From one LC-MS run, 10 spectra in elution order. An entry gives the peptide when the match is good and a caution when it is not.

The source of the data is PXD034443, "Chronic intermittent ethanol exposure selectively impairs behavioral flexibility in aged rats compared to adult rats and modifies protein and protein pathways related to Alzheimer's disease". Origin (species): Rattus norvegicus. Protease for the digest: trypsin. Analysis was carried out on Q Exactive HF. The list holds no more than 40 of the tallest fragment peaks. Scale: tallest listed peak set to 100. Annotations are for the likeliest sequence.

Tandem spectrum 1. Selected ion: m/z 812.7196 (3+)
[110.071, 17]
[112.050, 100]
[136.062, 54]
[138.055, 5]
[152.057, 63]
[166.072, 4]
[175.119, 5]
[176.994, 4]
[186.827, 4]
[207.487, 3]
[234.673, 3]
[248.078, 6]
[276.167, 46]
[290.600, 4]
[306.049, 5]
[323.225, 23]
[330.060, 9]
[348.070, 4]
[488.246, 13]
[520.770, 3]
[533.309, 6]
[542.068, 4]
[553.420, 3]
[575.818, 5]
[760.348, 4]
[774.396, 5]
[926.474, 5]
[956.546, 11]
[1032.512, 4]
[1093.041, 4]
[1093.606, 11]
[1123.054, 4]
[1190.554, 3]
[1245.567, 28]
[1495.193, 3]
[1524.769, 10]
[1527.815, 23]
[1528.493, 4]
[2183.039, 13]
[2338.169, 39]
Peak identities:
175.12 y(1)
276.17 y(2)
488.25 y(4)
956.55 b(6)
1093.61 b(7)
575.82 b(8)^2
1524.77 b(12)
1245.57 y(13)-H3PO4
760.35 y(15)-H3PO4^2
110.07 imm H
Rank 1: [+304.2071]-LSQSVHHGASSEGSLS[+79.9663]PDTR
Confidence: medium, 70%
Other contenders: [+304.2071]-LSQSVHHGASSEGS[+79.9663]LSPDTR, very low, 15%
Neutral mass: 2435.137 Da

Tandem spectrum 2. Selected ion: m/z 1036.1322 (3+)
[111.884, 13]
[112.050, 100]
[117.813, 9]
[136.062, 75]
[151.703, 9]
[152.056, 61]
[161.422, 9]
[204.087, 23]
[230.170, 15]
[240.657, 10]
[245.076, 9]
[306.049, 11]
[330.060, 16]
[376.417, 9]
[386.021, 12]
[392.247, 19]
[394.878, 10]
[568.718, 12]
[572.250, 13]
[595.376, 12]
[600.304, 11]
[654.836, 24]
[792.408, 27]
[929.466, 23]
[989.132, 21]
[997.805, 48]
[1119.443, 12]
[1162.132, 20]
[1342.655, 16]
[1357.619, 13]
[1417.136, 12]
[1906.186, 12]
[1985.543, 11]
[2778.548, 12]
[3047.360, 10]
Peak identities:
595.38 y(3)
1342.66 y(10)
392.25 b(1)
792.41 b(5)
929.47 b(6)
600.30 b(9)^2
Rank 1: [+304.2071]-SPTSDHVNGHC[+57.0215]TS[+79.9663]PTSQSC[+57.0215]SSGK[+304.2071]
Confidence: medium, 70%
Other contenders: [+304.2071]-SPTSDHVNGHC[+57.0215]TSPTSQSC[+57.0215]S[+79.9663]SGK[+304.2071], very low, 10%
Neutral mass: 3105.375 Da

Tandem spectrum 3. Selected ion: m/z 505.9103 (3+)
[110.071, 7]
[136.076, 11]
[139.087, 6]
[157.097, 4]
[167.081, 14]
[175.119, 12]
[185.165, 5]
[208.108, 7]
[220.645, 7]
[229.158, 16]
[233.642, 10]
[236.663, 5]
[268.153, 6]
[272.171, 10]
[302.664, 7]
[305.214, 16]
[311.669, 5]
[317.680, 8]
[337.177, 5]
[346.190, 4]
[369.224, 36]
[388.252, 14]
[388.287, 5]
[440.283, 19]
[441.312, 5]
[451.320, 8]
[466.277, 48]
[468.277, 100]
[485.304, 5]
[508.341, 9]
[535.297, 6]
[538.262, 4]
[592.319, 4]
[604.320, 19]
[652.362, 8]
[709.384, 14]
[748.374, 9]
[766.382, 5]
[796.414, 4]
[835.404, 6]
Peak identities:
175.12 y(1)
272.17 y(2)
369.22 y(3)
466.28 y(4)
233.64 y(4)^2
468.28 b(1)
652.36 b(3)
709.38 b(4)
796.41 b(5)
535.30 y(5)-H3PO4
268.15 y(5)-H3PO4^2
311.67 y(6)-H3PO4^2
766.38 y(8)-H3PO4
440.28 a(1)
136.08 imm Y
305.21 cleaved tag
Rank 1: [+304.2071]-YPSGSSS[+79.9663]PPPR
Confidence: high, 98%
Monoisotopic mass: 1514.7091 Da | Share of listed intensity explained: 63% | Bonds covered: 8 of 10 | Neutral mass: 1514.709 Da

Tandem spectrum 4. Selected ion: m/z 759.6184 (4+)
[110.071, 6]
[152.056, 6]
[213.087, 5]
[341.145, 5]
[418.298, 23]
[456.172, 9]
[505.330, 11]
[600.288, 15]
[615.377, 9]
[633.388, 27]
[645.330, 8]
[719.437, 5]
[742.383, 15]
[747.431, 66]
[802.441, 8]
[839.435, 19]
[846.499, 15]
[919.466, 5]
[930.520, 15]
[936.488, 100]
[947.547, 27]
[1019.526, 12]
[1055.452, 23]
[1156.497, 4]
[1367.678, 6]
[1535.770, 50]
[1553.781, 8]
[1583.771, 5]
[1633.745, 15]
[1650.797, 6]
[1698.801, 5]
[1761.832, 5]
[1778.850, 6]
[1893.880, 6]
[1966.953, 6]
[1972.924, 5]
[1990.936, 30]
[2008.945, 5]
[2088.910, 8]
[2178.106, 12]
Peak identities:
645.33 y(7)
742.38 y(8)
839.44 y(9)
936.49 y(10)
1633.75 y(17)
2088.91 y(21)
418.30 b(1)
505.33 b(2)
633.39 b(3)
747.43 b(4)
846.50 b(5)
947.55 b(6)
919.47 y(10)-NH3
1019.53 y(11)-H3PO4
1367.68 y(15)-H3PO4
1535.77 y(17)-H3PO4
1650.80 y(18)-H3PO4
1778.85 y(19)-H3PO4
1893.88 y(20)-H3PO4
1990.94 y(21)-H3PO4
615.38 b(3)-H2O
930.52 b(6)-NH3
1553.78 b(12)-NH3
719.44 a(4)
213.09 internal PD
341.15 internal PDQ
456.17 internal PDQD
110.07 imm H
Rank 1: [+304.2071]-ISQNVTPDQDPAGGPHT[+79.9663]PPPPGTAGSR
Confidence: high, 99%
Monoisotopic mass: 3034.4470 Da | Share of listed intensity explained: 84% | Bonds covered: 11 of 26 | Neutral mass: 3034.444 Da

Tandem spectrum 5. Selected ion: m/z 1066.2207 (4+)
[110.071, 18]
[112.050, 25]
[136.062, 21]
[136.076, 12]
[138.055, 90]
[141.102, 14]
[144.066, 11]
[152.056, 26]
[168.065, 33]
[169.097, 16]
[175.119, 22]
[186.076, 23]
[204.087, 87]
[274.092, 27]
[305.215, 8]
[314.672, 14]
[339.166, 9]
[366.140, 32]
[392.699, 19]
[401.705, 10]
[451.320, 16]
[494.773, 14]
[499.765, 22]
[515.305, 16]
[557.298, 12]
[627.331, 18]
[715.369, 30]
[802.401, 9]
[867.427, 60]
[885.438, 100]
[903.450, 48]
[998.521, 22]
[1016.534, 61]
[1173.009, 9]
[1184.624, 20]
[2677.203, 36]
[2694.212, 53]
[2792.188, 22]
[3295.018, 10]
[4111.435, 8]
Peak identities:
175.12 y(1)
515.31 y(4)
314.67 b(3)^2
715.37 b(4)
802.40 b(5)
401.71 b(5)^2
903.45 b(6)
1016.53 b(7)
557.30 b(8)^2
1184.62 b(9)
2792.19 y(26)-H2O
392.70 b(5)-H2O^2
885.44 b(6)-H2O
998.52 b(7)-H2O
499.77 b(7)-H2O^2
627.33 b(10)-H3PO4^2
141.10 internal PA-CO
169.10 internal PA
110.07 imm H
136.08 imm Y
305.22 cleaved tag
Rank 1: [+304.2071]-GEHSSTLPAS[+79.9663]TPSYTSGTSPTSLSSLEEDSDSS[+79.9663]PSRR
Confidence: very low, 15%
Other contenders: [+304.2071]-GEHSSTLPASTPSYTSGTS[+79.9663]PTSLSSLEEDSDS[+79.9663]SPSRR, very low, 10%; [+304.2071]-GEHSSTLPAS[+79.9663]TPSYTSGTS[+79.9663]PTSLSSLEEDSDSSPSRR, very low, 5%; [+304.2071]-GEHSSTLPASTPSYTSGTSPTSLSSLEEDSDS[+79.9663]S[+79.9663]PSRR, very low, 5%
Neutral mass: 4260.854 Da

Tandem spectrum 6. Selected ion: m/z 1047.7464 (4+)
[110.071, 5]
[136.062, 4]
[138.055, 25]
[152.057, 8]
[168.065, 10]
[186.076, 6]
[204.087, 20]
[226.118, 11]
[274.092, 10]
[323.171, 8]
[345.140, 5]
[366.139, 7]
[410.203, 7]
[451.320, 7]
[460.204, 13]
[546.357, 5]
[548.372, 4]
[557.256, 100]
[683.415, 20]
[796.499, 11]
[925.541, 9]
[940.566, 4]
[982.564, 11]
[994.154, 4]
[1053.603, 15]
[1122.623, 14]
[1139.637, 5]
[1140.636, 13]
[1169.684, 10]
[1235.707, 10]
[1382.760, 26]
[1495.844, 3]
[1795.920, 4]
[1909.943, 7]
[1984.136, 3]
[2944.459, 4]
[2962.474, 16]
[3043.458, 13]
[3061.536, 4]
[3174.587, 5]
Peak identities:
460.20 y(4)
557.26 y(5)
546.36 b(2)
683.42 b(3)
796.50 b(4)
925.54 b(5)
982.56 b(6)
1053.60 b(7)
1140.64 b(8)
1382.76 b(10)
1495.84 b(11)
345.14 y(3)-H2O
1122.62 b(8)-H2O
1235.71 b(9)-H2O
1909.94 b(15)-H3PO4
2962.47 b(22)-H3PO4
3061.54 b(23)-H3PO4
226.12 internal QP
323.17 internal QPP
410.20 internal PPQS
110.07 imm H
Rank 1: [+304.2071]-QLHIEGASLELS[+79.9663]DDDTESK[+304.2071]TSDVNETQPPQSE
Confidence: low, 45%
Other contenders: [+304.2071]-QLHIEGASLELSDDDTESK[+304.2071]TS[+79.9663]DVNETQPPQSE, very low, 15%; [+304.2071]-QLHIEGASLELSDDDTES[+79.9663]K[+304.2071]TSDVNETQPPQSE, very low, 15%; [+304.2071]-QLHIEGASLELSDDDTESK[+304.2071]T[+79.9663]SDVNETQPPQSE, very low, 5%
Neutral mass: 4186.956 Da

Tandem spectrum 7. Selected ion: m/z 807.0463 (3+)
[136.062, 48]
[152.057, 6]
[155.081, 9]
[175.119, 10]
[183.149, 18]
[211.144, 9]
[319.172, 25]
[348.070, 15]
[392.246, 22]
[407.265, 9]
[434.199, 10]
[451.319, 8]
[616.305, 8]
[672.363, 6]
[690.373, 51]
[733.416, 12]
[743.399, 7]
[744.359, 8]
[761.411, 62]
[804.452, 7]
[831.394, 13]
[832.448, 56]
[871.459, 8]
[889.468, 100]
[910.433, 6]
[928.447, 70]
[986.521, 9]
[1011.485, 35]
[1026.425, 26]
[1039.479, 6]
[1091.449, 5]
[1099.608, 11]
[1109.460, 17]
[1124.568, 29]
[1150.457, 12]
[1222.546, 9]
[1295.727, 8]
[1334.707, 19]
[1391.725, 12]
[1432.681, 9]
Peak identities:
175.12 y(1)
319.17 y(3)
434.20 y(4)
1026.43 y(9)
392.25 b(1)
690.37 b(5)
761.41 b(6)
832.45 b(7)
889.47 b(8)
986.52 b(9)
1099.61 b(10)
616.31 y(6)-H3PO4
744.36 y(7)-H3PO4
831.39 y(8)-H3PO4
928.45 y(9)-H3PO4
1109.46 y(10)-H3PO4
1222.55 y(11)-H3PO4
1432.68 y(13)-H3PO4
672.36 b(5)-H2O
743.40 b(6)-H2O
871.46 b(8)-H2O
1295.73 b(12)-H3PO4
733.42 a(6)
804.45 a(7)
155.08 internal GP
183.15 internal PL-CO
211.14 internal PL
Rank 1: [+304.2071]-SPSGGAAGPLLT[+79.9663]PSQS[+79.9663]LDGSR
Confidence: fairly high, 95%
Monoisotopic mass: 2418.1154 Da | Share of listed intensity explained: 74% | Bonds covered: 11 of 20 | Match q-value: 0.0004 | Neutral mass: 2418.117 Da

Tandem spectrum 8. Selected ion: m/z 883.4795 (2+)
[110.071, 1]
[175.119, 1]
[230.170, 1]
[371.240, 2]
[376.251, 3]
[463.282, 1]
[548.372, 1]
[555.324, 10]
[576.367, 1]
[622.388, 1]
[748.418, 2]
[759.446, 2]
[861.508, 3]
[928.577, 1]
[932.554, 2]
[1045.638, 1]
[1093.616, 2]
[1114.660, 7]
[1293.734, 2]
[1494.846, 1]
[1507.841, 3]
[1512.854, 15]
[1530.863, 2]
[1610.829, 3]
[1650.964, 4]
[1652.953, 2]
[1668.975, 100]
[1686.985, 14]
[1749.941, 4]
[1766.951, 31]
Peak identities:
175.12 y(1)
371.24 y(3)
555.32 y(5)
376.25 b(1)
463.28 b(2)
576.37 b(3)
548.37 a(3)
Rank 1: [+304.2071]-ASIGNIALS[+79.9663]PSPVR
Confidence: fairly high, 90%
Monoisotopic mass: 1764.9460 Da | Share of listed intensity explained: 9% | Bonds covered: 6 of 13 | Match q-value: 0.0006 | Neutral mass: 1764.944 Da

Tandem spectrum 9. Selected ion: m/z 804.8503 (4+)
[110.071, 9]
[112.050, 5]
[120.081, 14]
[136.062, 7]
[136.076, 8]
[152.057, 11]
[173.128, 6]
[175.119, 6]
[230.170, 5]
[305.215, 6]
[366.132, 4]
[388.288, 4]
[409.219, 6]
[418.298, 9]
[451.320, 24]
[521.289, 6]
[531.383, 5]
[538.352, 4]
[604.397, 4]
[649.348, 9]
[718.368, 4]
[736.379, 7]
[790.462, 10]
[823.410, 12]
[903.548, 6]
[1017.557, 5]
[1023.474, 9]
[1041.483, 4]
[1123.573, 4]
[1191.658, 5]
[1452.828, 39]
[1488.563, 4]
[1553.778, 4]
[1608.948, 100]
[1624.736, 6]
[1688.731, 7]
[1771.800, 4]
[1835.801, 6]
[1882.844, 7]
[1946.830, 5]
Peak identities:
175.12 y(1)
409.22 y(3)
521.29 b(2)
649.35 b(3)
736.38 b(4)
823.41 b(5)
1041.48 b(7)
1688.73 y(15)-H3PO4
1835.80 y(16)-H3PO4
718.37 b(4)-H2O
1023.47 b(7)-H2O
110.07 imm H
120.08 imm F
305.22 cleaved tag
Rank 1: [+304.2071]-SEQSSMSIEFGQES[+79.9663]PEHSLAM[+15.9949]DFSR
Confidence: low, 60%
Other contenders: [+304.2071]-SEQSSMSIEFGQESPEHS[+79.9663]LAM[+15.9949]DFSR, very low, 25%
Neutral mass: 3215.372 Da

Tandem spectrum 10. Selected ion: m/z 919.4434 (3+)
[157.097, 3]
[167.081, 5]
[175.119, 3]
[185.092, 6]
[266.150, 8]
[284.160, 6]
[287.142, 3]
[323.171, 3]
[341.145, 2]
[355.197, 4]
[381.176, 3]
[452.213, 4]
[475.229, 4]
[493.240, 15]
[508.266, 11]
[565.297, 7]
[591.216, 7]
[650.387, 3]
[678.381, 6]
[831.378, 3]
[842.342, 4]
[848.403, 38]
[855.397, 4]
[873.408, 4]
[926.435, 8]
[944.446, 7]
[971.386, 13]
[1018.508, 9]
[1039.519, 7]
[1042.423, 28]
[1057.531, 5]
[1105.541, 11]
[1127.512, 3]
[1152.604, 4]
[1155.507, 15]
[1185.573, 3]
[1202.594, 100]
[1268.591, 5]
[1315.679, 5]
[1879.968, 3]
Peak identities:
175.12 y(1)
508.27 y(3)
848.40 y(6)
1018.51 y(8)
1105.54 y(9)
1202.59 y(10)
1315.68 y(11)
1879.97 y(17)
287.14 b(2)
831.38 y(6)-NH3
1185.57 y(10)-NH3
157.10 internal PS-CO
167.08 internal PS-H2O
185.09 internal PS
266.15 internal PPA
284.16 internal PSV
323.17 internal PPAG
341.15 internal PQD
355.20 internal PSVA
381.18 internal PPGE
452.21 internal PPGEA
565.30 internal PPGEAL
591.22 internal PPAGST[+79.9663]
Rank 1: [+42.0106]-MIPPAGST[+79.9663]PPGEALIPSVAPQDFWR
Confidence: low, 60%
Other contenders: [+42.0106]-MIPPAGS[+79.9663]TPPGEALIPSVAPQDFWR, very low, 25%
Neutral mass: 2755.308 Da